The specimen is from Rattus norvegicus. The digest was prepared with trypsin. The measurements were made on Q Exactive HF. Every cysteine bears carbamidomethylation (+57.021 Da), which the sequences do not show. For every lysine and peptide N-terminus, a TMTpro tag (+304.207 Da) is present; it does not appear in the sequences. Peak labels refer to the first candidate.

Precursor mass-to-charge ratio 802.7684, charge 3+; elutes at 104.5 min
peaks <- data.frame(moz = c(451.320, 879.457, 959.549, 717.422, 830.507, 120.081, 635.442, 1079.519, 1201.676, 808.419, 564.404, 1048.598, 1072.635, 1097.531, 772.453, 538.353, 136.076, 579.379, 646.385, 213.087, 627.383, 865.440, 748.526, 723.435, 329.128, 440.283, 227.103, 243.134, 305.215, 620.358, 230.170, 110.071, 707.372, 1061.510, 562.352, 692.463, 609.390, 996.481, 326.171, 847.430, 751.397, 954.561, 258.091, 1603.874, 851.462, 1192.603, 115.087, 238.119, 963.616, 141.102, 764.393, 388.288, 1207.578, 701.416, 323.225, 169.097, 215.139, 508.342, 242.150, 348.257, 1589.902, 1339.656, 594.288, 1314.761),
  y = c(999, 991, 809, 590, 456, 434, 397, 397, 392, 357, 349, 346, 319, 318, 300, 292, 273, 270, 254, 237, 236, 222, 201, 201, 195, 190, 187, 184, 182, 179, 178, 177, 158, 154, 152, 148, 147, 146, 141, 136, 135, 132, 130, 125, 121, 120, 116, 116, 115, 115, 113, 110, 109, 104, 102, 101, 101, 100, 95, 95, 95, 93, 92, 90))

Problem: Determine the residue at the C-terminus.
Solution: Lysine (K)

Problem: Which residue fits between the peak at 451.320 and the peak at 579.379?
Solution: The two peaks differ by 128.059; this matches glutamine (Q), residue mass 128.059.

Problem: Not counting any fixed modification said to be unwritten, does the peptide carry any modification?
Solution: Yes. To report: deamidation on Q1.

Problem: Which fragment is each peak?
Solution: y1 at 451.320, y2 at 579.379, y3 at 692.463, y5 at 954.561, b2 at 594.288, b3 at 707.372, b4 at 764.393, b5 at 865.440, b6 at 996.481, b7 at 1097.531, b9 at 1339.656, y2-NH3 at 562.352, y8-H2O++ at 646.385, b5-H2O at 847.430, b7-H2O at 1079.519, b8-H2O at 1192.603, immonium F at 120.081, tag ion at 305.215

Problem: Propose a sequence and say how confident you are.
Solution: Q(deam)CIGTMTIEIDFLQK
Confidence: 99%

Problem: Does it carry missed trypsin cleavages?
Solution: No site was missed.

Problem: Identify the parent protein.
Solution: Vesicle-fusing ATPase (Nsf, Q9QUL6), residues 90 to 104 (not unique: other genes encoding it, 1).

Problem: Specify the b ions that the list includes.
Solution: b2, b3, b4, b5, b6, b7 and b9.

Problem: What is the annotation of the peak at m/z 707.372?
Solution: Ion b3 is the peak at m/z 707.372: the first 3 residues (QCI), charge 1+.